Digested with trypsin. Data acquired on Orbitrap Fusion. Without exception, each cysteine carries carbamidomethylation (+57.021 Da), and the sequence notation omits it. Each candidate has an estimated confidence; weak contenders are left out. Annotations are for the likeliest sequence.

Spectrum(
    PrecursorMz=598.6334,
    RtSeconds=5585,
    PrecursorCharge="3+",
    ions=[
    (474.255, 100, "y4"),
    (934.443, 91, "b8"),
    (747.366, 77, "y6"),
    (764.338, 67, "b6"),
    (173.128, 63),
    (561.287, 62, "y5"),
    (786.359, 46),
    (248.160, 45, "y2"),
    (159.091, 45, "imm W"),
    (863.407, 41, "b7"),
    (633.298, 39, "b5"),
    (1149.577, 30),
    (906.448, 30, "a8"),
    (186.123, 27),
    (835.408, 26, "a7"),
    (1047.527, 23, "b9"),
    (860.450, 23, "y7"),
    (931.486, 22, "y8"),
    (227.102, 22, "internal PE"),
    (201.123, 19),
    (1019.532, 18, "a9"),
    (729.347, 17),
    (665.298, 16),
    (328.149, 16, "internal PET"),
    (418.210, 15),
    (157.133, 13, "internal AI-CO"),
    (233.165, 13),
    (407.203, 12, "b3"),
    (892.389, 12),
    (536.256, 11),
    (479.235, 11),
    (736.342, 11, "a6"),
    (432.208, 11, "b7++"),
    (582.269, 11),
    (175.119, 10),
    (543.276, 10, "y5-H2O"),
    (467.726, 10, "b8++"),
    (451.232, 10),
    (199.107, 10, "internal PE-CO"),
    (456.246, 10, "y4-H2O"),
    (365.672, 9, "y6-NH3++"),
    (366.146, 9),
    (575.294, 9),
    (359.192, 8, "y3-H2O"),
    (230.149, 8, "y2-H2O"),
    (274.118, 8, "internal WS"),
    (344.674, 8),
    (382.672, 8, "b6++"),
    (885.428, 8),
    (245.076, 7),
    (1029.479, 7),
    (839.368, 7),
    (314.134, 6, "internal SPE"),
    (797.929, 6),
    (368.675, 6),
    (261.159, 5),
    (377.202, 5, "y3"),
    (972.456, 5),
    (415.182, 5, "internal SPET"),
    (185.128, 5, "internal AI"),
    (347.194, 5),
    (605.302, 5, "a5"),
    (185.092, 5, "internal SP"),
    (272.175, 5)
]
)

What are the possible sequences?
YSRPEMVAIWSPETK
Chance of being right: 0.99
Probable co-eluting peptide: HGGNLGETGSVGFMFER [z=3] - y1 175.119, y3 451.232, b5 479.235, b6 536.256, y4 582.269, b7 665.298, y6 786.359, y7 885.428, y8 972.456, y9 1029.479